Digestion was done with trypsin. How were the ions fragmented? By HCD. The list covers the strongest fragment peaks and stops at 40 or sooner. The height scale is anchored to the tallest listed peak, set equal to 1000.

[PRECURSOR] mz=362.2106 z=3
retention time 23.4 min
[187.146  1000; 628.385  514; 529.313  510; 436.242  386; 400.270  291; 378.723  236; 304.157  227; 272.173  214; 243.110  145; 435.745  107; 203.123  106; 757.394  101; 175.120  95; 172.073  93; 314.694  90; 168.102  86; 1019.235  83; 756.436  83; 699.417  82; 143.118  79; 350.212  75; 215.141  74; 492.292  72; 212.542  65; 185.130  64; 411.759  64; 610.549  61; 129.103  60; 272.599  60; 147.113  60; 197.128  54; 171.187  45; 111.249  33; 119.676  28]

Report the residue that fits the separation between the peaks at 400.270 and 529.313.
The spacing comes out at 129.043. That corresponds to glutamate (E), residue mass 129.043.

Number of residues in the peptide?
10 amino acid residues.

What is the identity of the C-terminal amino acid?
Arginine (R)

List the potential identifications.
TLNGAVEKPR
Match confidence: very high

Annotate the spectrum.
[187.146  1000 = a2; 628.385  514 = y5; 529.313  510 = y4; 436.242  386 = n/a; 400.270  291 = y3; 378.723  236 = y7²⁺; 304.157  227 = n/a; 272.173  214 = y2; 243.110  145 = int. NGA; 435.745  107 = y8²⁺; 203.123  106 = n/a; 757.394  101 = n/a; 175.120  95 = y1; 172.073  93 = int. NG; 314.694  90 = y5²⁺; 168.102  86 = n/a; 1019.235  83 = n/a; 756.436  83 = y7; 699.417  82 = y6; 143.118  79 = n/a; 350.212  75 = y6²⁺; 215.141  74 = b2; 492.292  72 = y9²⁺; 212.542  65 = n/a; 185.130  64 = n/a; 411.759  64 = n/a; 610.549  61 = n/a; 129.103  60 = n/a; 272.599  60 = n/a; 147.113  60 = n/a; 197.128  54 = b2-H2O; 171.187  45 = n/a; 111.249  33 = n/a; 119.676  28 = n/a]

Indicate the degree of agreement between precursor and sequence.
Calculated m/z: 362.2085; error: +5.8 ppm.

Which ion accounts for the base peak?
The ion observed at m/z 187.146 is a2. It represents the first 2 residues (TL), charge 1+, minus CO.

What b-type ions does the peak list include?
b2.